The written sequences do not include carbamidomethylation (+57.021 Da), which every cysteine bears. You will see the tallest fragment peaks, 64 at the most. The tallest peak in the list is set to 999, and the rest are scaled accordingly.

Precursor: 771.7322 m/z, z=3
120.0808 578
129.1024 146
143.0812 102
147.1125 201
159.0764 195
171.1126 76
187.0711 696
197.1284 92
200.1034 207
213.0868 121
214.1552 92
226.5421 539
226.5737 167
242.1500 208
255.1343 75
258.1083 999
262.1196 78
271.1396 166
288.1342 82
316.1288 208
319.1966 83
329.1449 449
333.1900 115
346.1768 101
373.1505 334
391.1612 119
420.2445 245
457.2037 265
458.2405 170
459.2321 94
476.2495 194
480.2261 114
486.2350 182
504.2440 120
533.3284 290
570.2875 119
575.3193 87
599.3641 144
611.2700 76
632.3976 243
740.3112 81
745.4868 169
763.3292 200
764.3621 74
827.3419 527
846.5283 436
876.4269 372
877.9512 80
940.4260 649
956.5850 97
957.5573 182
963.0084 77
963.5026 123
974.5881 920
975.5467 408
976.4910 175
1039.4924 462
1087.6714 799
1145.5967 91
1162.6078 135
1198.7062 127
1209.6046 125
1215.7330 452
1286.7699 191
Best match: GALM(+15.99)GILNIDHPDIEEFITAK
ID confidence: fairly confident, 90%
Modified residues: oxidation on M4
Calculated mass: 2312.1722 Da
Mass error: +1.1 ppm
Share of listed intensity explained: 11%
Cleavages seen: 6 of 20
Protein match: Vitamin B12-dependent ribonucleotide reductase (Ferpe_0850, H9UBS3)
Protein's organism: Fervidobacterium pennivorans
Measured neutral mass: 2312.175 Da
Residues the ladder does not order: G1-L3, G5-I6, L7-H11, P12-I18, T19-A20
Fragment assignments:
120.0808 578 [imm F]
129.1024 146 [y1-18]
143.0812 102 [?]
147.1125 201 [y1]
159.0764 195 [?]
171.1126 76 [?]
187.0711 696 [?]
197.1284 92 [?]
200.1034 207 [?]
213.0868 121 [?]
214.1552 92 [a3]
226.5421 539 [?]
226.5737 167 [?]
242.1500 208 [b3]
255.1343 75 [?]
258.1083 999 [?]
262.1196 78 [?]
271.1396 166 [?]
288.1342 82 [?]
316.1288 208 [?]
319.1966 83 [y3]
329.1449 449 [?]
333.1900 115 [?]
346.1768 101 [?]
373.1505 334 [?]
391.1612 119 [?]
420.2445 245 [?]
457.2037 265 [?]
458.2405 170 [?]
459.2321 94 [?]
476.2495 194 [?]
480.2261 114 [?]
486.2350 182 [?]
504.2440 120 [?]
533.3284 290 [?]
570.2875 119 [?]
575.3193 87 [?]
599.3641 144 [?]
611.2700 76 [?]
632.3976 243 [?]
740.3112 81 [?]
745.4868 169 [?]
763.3292 200 [?]
764.3621 74 [?]
827.3419 527 [?]
846.5283 436 [?]
876.4269 372 [?]
877.9512 80 [y15^2]
940.4260 649 [?]
956.5850 97 [?]
957.5573 182 [?]
963.0084 77 [y17^2]
963.5026 123 [y17^2 M+1]
974.5881 920 [?]
975.5467 408 [?]
976.4910 175 [?]
1039.4924 462 [?]
1087.6714 799 [?]
1145.5967 91 [?]
1162.6078 135 [y10]
1198.7062 127 [?]
1209.6046 125 [?]
1215.7330 452 [?]
1286.7699 191 [?]
Probable second peptide in the scan: DAAAQIQTLVLSSVK [z=2] - 187.0711 b2, 258.1083 b3, 329.1449 b4, 420.2445 y4, 457.2037 b5, 533.3284 y5, 570.2875 b6, 632.3976 y6, 745.4868 y7, 846.5283 y8, 974.5881 y9, 1087.6714 y10, 1215.7330 y11, 1286.7699 y12

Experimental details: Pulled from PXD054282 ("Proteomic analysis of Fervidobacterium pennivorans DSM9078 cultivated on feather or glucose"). Species of origin: Fervidobacterium pennivorans DSM 9078. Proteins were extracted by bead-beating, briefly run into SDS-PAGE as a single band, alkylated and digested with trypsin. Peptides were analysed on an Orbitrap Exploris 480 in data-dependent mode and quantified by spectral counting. Cleavage enzyme: trypsin. MS used: Orbitrap Exploris 480.